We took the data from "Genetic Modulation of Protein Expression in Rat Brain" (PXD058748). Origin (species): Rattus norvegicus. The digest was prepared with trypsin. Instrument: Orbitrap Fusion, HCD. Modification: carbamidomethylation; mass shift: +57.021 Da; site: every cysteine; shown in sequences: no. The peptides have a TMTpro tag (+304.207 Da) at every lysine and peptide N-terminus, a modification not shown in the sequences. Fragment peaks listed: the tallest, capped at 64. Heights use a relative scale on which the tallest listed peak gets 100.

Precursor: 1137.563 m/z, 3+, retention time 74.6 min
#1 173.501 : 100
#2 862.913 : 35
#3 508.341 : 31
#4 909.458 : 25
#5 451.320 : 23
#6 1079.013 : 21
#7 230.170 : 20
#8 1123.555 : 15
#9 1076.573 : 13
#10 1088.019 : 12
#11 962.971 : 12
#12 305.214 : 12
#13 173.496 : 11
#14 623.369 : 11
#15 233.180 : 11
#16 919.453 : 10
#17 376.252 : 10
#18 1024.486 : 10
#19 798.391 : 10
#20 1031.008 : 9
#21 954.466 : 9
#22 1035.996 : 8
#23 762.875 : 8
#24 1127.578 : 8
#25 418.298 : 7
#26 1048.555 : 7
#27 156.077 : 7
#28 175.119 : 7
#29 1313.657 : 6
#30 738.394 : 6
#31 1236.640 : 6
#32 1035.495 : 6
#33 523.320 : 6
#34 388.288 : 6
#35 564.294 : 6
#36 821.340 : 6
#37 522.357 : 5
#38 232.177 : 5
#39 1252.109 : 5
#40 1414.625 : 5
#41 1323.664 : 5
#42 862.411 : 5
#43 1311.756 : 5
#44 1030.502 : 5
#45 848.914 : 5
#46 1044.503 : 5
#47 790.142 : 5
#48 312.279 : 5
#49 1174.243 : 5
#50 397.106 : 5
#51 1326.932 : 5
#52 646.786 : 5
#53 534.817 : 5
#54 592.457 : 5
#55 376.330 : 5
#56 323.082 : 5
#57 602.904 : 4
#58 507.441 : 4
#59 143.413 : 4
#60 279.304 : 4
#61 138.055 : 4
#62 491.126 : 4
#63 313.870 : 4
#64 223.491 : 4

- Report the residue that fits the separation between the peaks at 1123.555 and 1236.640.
  The residue mass of leucine or isoleucine (L/I) is 113.084, which matches the gap of 113.085.

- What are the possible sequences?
  AFAFDRDEGPNAEISYSIVDGNDDGK
Est. probability: 0.99

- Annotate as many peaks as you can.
  y1 451.320, y2 508.341, y3 623.369, y4 738.394, y6 909.458, y7 1024.486, y8 1123.555, y9 1236.640, y10 1323.664, b1 376.252, b2 523.320, b7 1127.578, b7 2+ 564.294, b11 2+ 762.875, b12 2+ 798.391, b13 2+ 862.913, b14 2+ 919.453, b15 2+ 962.971, b16 2+ 1044.503, b17 2+ 1088.019, b15-NH3 2+ 954.466, b16-H2O 2+ 1035.495, b16-NH3 2+ 1035.996, b17-H2O 2+ 1079.013, whole tag 305.214

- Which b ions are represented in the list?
  b1, b2, b7, b11, b12, b13, b14, b15, b16 and b17.

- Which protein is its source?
  Protocadherin Fat 3 (Fat3, Q8R508), residues 1277 to 1302.

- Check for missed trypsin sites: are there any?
  Missed sites: 1, after R6.